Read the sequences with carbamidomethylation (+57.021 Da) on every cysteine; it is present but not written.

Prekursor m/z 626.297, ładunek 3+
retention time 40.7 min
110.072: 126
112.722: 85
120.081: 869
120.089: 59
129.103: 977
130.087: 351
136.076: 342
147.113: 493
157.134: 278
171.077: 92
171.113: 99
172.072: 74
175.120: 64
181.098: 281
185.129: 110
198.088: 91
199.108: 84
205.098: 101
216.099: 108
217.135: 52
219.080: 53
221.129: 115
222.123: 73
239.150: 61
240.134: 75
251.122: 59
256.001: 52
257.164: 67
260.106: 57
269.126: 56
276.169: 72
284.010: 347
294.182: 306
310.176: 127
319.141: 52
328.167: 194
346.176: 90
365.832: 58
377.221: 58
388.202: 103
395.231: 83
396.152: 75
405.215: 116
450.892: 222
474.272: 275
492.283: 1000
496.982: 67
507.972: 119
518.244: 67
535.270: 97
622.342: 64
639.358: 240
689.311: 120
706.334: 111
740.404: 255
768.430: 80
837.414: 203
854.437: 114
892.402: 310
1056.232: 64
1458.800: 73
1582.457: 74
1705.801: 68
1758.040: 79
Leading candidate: KQMFGNADMNTFPTFK
Match probability: 99%
Molecular formula: C84H125N21O24S2
Monoisotopic mass: 1875.8648 Da
Backbone bonds with an ion: 12 of 15
Protein: ATP synthase peripheral stalk subunit F6, mitochondrial (ATP5PF, P18859)
Assignments: [(120.081, "immonium F"), (129.103, "y1-H2O"), (130.087, "y1-NH3"), (147.113, "y1"), (171.113, "internal PT-CO"), (172.072, "internal GN"), (181.098, "internal PT-H2O"), (198.088, "internal NT-H2O"), (199.108, "internal PT"), (205.098, "internal FG"), (216.099, "internal NT"), (239.150, "b2-H2O"), (240.134, "b2-NH3"), (257.164, "b2"), (260.106, "internal QM"), (276.169, "y2-H2O"), (294.182, "y2"), (319.141, "internal FGN"), (328.167, "internal TFP-H2O"), (346.176, "internal TFP"), (377.221, "y3-H2O"), (388.202, "b3"), (395.231, "y3"), (474.272, "y4-H2O"), (492.283, "y4"), (518.244, "b4-NH3"), (535.270, "b4"), (639.358, "y5"), (689.311, "b6-NH3"), (706.334, "b6"), (740.404, "y6"), (837.414, "y7-NH3"), (854.437, "y7"), (892.402, "b8")]

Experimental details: Derived from Homo sapiens. The data were collected using HCD fragmentation.